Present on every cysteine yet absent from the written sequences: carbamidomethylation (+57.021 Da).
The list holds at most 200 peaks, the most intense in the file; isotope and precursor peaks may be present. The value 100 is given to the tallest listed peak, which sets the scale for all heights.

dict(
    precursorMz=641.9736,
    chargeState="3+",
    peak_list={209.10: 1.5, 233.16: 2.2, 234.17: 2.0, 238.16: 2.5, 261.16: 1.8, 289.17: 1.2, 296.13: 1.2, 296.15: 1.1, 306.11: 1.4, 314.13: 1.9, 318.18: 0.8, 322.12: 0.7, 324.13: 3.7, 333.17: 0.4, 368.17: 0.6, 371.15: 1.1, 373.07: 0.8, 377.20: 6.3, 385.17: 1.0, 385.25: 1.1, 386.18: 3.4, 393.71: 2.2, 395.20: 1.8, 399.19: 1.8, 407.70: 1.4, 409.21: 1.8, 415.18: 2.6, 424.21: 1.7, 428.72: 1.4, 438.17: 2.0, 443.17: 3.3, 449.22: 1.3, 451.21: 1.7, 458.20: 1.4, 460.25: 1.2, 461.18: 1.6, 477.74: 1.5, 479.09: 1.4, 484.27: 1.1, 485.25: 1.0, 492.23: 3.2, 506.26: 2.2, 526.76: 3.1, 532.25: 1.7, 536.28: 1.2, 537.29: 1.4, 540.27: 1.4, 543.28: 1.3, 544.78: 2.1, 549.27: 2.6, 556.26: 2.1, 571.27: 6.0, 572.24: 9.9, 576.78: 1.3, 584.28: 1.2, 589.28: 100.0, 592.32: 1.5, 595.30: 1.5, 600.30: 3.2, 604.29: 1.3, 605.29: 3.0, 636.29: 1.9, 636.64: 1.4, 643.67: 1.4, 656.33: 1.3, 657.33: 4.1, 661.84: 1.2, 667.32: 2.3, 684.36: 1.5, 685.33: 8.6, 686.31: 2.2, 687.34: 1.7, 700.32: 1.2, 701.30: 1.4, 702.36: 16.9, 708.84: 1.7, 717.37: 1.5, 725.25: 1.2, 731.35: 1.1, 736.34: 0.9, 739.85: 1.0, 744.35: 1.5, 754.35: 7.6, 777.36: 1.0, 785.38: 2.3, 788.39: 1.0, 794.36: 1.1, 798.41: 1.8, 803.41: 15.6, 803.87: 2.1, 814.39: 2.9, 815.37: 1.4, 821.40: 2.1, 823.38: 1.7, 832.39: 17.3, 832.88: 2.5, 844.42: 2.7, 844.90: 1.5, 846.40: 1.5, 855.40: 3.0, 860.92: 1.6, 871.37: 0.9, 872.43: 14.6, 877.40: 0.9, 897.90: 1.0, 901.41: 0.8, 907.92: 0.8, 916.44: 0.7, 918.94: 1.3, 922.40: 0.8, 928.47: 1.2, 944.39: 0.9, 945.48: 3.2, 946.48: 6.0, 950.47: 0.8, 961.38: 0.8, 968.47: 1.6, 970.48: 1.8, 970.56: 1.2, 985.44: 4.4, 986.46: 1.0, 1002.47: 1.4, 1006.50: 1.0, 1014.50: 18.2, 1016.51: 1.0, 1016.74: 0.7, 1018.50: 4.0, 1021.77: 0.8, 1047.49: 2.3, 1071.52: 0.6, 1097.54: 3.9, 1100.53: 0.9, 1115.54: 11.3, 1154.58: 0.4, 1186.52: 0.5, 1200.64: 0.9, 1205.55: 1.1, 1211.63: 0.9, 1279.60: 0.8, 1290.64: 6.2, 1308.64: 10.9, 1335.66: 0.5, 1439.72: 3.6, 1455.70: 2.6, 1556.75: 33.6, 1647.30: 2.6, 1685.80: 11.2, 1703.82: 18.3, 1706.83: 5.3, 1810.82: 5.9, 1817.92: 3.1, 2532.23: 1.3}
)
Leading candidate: no confident match

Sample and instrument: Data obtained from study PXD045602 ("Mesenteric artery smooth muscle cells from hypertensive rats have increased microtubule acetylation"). Species sampled: Rattus norvegicus. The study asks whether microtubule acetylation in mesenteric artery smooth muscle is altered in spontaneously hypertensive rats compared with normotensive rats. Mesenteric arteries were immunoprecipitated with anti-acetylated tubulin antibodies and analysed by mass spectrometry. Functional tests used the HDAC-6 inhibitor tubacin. Sample details: material: mesenteric artery; extract: anti-acetylated tubulin immunoprecipitation, trypsin and Glu-C digest. The sample was digested using trypsin. Instrument | timsTOF Pro. Peaks come from MaxQuant's processed lists, in which most multiply charged fragments are given as 1+.